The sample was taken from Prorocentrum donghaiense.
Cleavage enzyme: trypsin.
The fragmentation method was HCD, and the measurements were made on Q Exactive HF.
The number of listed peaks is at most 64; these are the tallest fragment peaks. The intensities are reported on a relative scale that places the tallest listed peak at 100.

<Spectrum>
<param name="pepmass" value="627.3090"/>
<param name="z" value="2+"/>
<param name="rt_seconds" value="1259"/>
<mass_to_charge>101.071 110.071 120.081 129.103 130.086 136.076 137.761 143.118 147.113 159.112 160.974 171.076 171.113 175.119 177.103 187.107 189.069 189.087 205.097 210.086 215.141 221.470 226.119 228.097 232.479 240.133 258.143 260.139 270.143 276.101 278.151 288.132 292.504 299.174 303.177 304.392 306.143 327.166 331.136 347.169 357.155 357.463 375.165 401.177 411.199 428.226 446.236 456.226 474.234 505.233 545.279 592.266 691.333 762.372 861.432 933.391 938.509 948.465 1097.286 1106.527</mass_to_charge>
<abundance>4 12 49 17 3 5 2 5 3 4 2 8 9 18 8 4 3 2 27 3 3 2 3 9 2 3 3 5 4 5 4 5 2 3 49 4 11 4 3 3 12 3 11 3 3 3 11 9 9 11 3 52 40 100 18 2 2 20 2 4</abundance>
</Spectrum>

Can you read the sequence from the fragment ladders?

A neutral mass of 1252.603 Da follows from the precursor at m/z 627.3090 with charge 2+.

Take water plus a proton (19.018) as the start and read the y series from the C-terminus:
y1 175.119: +156.101 = R
y? 303.177: +128.058 = a gap that fits Q, or A + G (order open)
y? 505.233: +202.056 = a gap that fits D + S (order open)
y? 592.266: +87.033 = S
y? 691.333: +99.067 = V
y? 762.372: +71.039 = A
y? 861.432: +99.060 = V
y? 948.465: +87.033 = S
y? 1106.527: +158.062 = a gap that fits A + S, or G + T (order open)
The gap from the last y ion to the whole peptide (MH+) is 147.08, which corresponds to F

Reading from the N-terminal end, the b series starts at a proton (1.007):
b2 205.097: +204.090 = a gap that fits F + G (order open)
b3 306.143: +101.046 = T

From b 205.097, y 1106.527 and the neutral mass: 57.01 = G

Combined: FGTSVAVS{202.056}{128.058}R. These steps give only the mass of each gap.

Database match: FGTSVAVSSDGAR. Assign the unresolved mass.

- SD: calculated 202.059, observed 202.056
- GA: calculated 128.059, observed 128.058
Its calculated mass is 1252.605 Da, and the precursor gives 1252.603.

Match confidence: 0.99
Identified fragments: 175.119 y1 | 303.177 y3 | 505.233 y5 | 592.266 y6 | 691.333 y7 | 762.372 y8 | 861.432 y9 | 948.465 y10 | 1106.527 y12 | 205.097 b2 | 306.143 b3 | 401.177 y4-NH3 | 288.132 b3-H2O | 375.165 b4-H2O | 474.234 b5-H2O | 545.279 b6-H2O | 177.103 a2 | 278.151 a3 | 143.118 VA-CO internal | 159.112 SV-CO internal | 171.076 TS-H2O internal | 171.113 VA internal | 187.107 SV internal | 189.087 TS internal | 240.133 SVA-H2O internal | 258.143 SVA internal | 120.081 imm(F)